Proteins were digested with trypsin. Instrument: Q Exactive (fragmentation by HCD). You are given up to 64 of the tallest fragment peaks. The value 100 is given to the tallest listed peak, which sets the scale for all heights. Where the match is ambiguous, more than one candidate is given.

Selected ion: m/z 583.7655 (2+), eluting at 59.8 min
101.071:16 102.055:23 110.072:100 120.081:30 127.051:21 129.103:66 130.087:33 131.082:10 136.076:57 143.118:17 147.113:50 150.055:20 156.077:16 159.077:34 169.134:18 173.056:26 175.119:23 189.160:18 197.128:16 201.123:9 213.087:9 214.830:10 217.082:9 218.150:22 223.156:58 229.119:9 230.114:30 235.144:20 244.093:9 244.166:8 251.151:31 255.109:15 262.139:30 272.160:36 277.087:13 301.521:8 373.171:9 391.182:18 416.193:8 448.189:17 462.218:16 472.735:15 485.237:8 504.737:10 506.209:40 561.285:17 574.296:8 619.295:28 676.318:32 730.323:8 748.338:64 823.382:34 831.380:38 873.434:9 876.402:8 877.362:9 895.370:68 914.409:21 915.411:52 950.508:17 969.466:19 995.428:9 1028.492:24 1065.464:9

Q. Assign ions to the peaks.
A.
147.113 → y1+
262.139 → y2+
391.182 → y3+
506.209 → y4+
619.295 → y5+
748.338 → y6+
895.370 → y7+
448.189 → y7++
504.737 → y8++
1065.464 → y9+
159.077 → b2+
272.160 → b3+
129.103 → y1-H2O+
130.087 → y1-NH3+
373.171 → y3-H2O+
730.323 → y6-H2O+
877.362 → y7-H2O+
416.193 → y7-CH4SO++
472.735 → y8-CH4SO++
131.082 → a2+
244.166 → a3+
102.055 → Imm-E

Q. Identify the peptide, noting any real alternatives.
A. TGLM(ox)EIN(deam)EDK - secure, 99%

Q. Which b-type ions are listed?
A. b2 and b3.

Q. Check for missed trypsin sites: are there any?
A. No, none.

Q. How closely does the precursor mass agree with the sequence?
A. theoretical_mz=583.7659; error=-0.7 ppm.

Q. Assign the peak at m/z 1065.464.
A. That's y9+ at m/z 1065.464, in other words the last 9 residues (GLMEINEDK), charge 1+.